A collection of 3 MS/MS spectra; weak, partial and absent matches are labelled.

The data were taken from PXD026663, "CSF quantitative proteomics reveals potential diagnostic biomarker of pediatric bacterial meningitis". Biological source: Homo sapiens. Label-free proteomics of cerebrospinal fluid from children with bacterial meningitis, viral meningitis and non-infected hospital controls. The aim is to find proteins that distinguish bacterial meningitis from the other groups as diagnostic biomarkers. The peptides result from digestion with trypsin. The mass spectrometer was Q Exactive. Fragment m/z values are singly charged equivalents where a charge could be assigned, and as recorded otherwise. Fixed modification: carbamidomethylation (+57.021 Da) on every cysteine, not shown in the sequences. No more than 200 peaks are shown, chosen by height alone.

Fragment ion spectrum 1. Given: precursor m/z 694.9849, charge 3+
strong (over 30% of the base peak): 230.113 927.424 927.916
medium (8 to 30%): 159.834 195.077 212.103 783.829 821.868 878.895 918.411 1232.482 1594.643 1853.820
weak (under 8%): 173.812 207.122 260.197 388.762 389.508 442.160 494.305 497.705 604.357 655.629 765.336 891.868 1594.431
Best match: unassigned

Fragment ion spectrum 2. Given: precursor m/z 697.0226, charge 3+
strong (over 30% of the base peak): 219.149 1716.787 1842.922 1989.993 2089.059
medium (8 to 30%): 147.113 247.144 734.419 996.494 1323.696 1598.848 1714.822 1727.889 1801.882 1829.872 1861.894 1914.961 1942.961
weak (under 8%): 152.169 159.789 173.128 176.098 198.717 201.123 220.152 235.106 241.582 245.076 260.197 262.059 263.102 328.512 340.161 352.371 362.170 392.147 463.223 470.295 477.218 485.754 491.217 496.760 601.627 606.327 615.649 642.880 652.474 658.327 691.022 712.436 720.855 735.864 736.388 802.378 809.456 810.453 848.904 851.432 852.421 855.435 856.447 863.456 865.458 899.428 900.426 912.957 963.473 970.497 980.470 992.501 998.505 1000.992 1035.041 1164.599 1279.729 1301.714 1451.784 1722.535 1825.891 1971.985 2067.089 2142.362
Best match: no confident match

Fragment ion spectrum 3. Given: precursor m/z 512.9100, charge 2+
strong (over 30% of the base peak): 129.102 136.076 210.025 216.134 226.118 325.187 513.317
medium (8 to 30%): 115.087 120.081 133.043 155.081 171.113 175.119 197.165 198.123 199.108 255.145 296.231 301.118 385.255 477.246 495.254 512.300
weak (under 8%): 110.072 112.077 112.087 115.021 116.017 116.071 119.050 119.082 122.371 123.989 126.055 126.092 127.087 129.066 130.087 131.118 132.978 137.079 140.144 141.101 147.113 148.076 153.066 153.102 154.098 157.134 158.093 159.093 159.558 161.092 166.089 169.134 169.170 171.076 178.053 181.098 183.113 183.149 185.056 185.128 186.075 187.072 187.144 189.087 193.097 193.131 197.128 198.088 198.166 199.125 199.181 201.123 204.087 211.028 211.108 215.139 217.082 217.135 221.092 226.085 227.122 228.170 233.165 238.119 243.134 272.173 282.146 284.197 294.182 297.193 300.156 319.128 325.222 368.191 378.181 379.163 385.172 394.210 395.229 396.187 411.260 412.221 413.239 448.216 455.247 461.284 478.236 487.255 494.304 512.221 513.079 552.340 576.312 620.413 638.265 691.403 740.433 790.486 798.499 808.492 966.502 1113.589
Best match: unassigned